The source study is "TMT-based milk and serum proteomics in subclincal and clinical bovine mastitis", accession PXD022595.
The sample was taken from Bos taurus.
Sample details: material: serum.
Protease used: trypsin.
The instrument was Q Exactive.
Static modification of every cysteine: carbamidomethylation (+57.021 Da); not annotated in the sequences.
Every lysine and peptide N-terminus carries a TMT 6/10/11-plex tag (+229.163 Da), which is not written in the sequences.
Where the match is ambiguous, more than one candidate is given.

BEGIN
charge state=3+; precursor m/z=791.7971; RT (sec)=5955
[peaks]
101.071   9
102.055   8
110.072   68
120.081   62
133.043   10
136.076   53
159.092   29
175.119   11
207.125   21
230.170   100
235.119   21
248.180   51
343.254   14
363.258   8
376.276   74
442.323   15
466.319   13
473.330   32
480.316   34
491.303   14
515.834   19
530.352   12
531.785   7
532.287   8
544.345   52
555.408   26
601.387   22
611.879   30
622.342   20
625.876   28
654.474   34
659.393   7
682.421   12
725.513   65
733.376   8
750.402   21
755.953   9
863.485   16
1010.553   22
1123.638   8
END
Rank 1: LVLVAPHAGYIFIQMDK (confident, 99%)
Monoisotopic mass: 2372.3696 Da
Mass error: -0.1 ppm
Explained intensity: 77%
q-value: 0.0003
Source protein: Complement C3 (LOC528040, E1B805)
Residues: 127-143
Residues whose order the peaks leave open: P6-H7
Fragment ions: 376.28 (y1), 491.30 (y2), 622.34 (y3), 750.40 (y4), 863.49 (y5), 1010.55 (y6), 1123.64 (y7), 343.25 (b1), 442.32 (b2), 555.41 (b3), 654.47 (b4), 725.51 (b5), 480.32 (b7^2), 515.83 (b8^2), 544.35 (b9^2), 625.88 (b10^2), 682.42 (b11^2), 755.95 (b12^2), 733.38 (y4-NH3), 207.13 (internal PH-CO), 235.12 (internal PH), 101.07 (immonium Q), 110.07 (immonium H), 120.08 (immonium F), 136.08 (immonium Y), 230.17 (cleaved tag)